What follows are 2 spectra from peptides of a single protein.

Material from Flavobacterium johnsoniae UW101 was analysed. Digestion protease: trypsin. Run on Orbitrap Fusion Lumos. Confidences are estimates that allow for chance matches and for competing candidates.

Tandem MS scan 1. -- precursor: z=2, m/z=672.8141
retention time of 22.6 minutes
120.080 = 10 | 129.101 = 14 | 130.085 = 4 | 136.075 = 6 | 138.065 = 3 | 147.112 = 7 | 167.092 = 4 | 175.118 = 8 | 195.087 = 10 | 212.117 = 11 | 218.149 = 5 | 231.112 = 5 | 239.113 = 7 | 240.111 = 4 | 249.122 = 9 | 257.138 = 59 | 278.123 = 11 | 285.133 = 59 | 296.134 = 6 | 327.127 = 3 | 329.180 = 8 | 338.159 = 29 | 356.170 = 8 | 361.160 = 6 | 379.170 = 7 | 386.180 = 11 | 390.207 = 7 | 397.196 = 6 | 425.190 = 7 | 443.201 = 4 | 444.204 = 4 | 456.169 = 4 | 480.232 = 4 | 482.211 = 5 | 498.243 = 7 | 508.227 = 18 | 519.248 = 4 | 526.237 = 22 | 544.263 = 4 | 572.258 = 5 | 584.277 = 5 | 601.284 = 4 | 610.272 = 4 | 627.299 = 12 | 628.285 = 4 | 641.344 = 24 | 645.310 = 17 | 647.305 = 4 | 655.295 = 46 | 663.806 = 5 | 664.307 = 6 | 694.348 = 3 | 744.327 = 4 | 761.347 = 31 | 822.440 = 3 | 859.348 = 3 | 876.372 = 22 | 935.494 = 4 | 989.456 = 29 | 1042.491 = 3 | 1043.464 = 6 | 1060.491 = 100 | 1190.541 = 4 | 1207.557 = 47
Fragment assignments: y1 +R (175.12), y3 +TN (390.21), y4 +E (519.25), y5 +Q (647.31), y6 +N (761.35), y7 +N[Deamidated] (876.37), y8 +L (989.46), y9 +A (1060.49), y10 +F (1207.56), b2 +HF (285.13), b3 +A (356.17), b5 +LN[Deamidated] (584.28), y6-NH3 (744.33), y7-NH3 (859.35), y9-H2O (1042.49), y9-NH3 (1043.46), y10-NH3 (1190.54), b3-H2O (338.16), a2 (257.14), p-H2O^2 (663.81), Imm-F (120.08), p-H2O^2 M+1 (664.31)
Likeliest peptide: HFALN[Deamidated]NQETNR (99%)

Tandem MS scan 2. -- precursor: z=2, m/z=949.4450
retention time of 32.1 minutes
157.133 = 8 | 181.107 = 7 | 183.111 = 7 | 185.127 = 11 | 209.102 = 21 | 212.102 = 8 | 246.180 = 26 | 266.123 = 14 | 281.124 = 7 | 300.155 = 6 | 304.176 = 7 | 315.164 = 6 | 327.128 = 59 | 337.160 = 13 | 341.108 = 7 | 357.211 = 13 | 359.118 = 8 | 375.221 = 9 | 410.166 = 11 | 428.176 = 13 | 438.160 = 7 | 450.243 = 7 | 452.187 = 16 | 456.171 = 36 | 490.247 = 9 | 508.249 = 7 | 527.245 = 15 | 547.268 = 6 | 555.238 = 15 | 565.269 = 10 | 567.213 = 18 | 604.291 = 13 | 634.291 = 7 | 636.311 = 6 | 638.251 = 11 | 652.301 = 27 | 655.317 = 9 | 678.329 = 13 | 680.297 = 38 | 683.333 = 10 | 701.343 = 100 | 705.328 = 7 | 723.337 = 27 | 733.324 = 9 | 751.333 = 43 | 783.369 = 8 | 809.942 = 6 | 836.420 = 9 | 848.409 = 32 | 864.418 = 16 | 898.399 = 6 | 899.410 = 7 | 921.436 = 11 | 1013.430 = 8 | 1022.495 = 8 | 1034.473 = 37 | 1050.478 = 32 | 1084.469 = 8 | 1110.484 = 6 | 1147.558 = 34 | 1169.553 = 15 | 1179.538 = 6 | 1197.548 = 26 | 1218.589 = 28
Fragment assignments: y2 +VK (246.18), y3 +E (375.22), y4 +D (490.25), y5 +G (547.27), y6 +G (604.29), y7 +P (701.34), y8 +F (848.41), y10 +GE (1034.47), y11 +L (1147.56), y12 +A (1218.59), y13^2 +H (678.33), b2 +LA (185.13), b3 +D (300.16), b7 (680.30), b8 +A (751.33), b9 +L (864.42), b10 +G (921.44), b11 +E (1050.48), b12 +F (1197.55), y3-H2O (357.21), y7-H2O (683.33), y14-NH3^2 (705.33), b8-H2O (733.32), b12-H2O (1179.54), a2 (157.13), a7 (652.30), a8 (723.34), a9 (836.42), a12 (1169.55), internal AH-CO (181.11), internal AH (209.10), internal PGG (212.10), internal GAH (266.12), internal PGGD (327.13), internal GAHA (337.16), internal ADN[Deamidated]G (359.12), internal PGGDE (456.17), internal PGGDEV (555.24)
Likeliest peptide: LADN[Deamidated]GAHALGEFPGGDEVK (95%)

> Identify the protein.
Candidate beta-glycosidase Glycoside hydrolase family 3 (Fjoh_3389, A5FEH0).

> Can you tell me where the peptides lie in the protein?
HFALNNQETNR (188-198), LADNGAHALGEFPGGDEVK (572-590).

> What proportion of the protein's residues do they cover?
4% of the protein: 30 of 738 residues.